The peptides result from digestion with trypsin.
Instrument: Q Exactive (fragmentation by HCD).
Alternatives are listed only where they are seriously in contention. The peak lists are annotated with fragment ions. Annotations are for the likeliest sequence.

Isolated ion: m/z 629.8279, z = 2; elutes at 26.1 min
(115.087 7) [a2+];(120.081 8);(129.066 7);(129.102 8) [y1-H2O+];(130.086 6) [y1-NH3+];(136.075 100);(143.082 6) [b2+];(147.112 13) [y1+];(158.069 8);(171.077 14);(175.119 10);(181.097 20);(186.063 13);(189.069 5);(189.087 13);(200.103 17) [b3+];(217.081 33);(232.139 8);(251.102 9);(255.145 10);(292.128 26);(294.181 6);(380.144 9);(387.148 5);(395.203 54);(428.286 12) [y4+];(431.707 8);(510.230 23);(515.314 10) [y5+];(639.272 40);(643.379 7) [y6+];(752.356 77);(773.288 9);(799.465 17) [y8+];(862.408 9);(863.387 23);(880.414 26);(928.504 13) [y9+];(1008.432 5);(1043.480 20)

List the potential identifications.
AAGMEGVQSPIAK
How sure: confident

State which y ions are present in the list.
y1, y4, y5, y6, y8 and y9.

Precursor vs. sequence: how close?
Against the calculated m/z of 629.8266, the error is +2.0 ppm.

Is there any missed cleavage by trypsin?
No missed sites.

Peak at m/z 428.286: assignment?
The peak at m/z 428.286 is assigned to y4+, which represents the last 4 residues (PIAK), charge 1+.